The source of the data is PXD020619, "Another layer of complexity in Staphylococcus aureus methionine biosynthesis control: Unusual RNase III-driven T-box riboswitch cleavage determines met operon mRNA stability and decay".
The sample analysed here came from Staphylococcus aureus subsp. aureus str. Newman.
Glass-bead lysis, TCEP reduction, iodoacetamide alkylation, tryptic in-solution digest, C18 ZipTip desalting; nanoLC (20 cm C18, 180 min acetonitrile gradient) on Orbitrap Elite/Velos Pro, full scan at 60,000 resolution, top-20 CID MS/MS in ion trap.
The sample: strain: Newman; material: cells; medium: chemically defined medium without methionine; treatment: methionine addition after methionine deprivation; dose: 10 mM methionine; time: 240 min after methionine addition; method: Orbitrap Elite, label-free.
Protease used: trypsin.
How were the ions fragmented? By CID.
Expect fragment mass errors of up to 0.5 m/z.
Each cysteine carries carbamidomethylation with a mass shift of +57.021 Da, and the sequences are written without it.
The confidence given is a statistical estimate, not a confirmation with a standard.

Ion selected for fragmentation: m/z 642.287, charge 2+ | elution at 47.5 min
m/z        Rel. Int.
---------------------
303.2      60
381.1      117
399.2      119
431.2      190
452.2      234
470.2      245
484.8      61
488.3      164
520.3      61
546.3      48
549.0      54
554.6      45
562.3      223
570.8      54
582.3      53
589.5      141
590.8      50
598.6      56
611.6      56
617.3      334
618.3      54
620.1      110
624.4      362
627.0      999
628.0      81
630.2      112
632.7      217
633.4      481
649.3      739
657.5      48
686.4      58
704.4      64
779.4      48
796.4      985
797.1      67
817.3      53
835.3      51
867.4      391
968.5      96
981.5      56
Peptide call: EDATAFSMQQR, 99%
Mods: none; Elemental formula: C52H82N16O20S; Intensity explained: 59%; Bonds covered: 8 of 10; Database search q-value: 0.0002; Measured neutral mass: 1282.559 Da
Annotation: 303.2 = y2, 399.2 = b4-18, 431.2 = y3, 470.2 = b5-18, 484.8 = y8(2+), 488.3 = b5, 520.3 = y9(2+), 562.3 = y4, 617.3 = b6-18, 618.3 = b6-18 iso1, 633.4 = parent-18(2+), 649.3 = y5, 704.4 = b7-18, 779.4 = y6-17, 796.4 = y6, 835.3 = b8-18, 867.4 = y7, 968.5 = y8, 981.5 = b9